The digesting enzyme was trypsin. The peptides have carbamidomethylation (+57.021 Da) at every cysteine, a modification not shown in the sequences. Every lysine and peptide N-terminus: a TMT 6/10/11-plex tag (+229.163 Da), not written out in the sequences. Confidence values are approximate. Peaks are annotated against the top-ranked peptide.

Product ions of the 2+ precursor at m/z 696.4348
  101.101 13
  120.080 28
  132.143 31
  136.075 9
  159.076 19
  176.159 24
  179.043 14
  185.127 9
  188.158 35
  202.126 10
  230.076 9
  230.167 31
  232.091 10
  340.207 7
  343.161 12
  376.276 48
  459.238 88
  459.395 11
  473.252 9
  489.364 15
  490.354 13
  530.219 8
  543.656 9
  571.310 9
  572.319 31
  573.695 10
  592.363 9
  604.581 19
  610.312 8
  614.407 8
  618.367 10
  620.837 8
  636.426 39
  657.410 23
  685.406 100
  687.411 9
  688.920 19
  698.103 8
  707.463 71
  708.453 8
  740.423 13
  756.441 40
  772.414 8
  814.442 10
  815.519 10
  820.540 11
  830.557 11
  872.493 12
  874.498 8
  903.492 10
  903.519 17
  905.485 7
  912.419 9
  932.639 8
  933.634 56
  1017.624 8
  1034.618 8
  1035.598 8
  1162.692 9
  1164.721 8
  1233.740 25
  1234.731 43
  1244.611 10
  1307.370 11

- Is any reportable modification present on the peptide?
  No.

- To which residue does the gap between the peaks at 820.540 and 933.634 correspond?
  Gap 113.094: leucine or isoleucine (L/I), residue mass 113.084.

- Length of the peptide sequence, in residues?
  Peptide length = 8 residues.

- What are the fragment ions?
  376.276,y1
489.364,y2
636.426,y3
707.463,y4
820.540,y5
933.634,y6
459.238,b2
572.319,b3
685.406,b4
756.441,b5
903.519,b6
657.410,a4
185.127,int(IA)
120.080,immonium F
230.167,whole tag

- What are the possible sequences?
  NDLIAFLK
Est. probability: 99%

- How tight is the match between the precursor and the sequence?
  The calculated m/z equals 696.4368; accordingly, the error equals -2.8 ppm.

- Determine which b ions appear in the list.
  b2, b3, b4, b5 and b6.

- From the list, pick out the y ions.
  y1, y2, y3, y4, y5 and y6.

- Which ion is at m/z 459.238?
  The ion observed at m/z 459.238 is b2. It represents the first 2 residues (ND), charge 1+.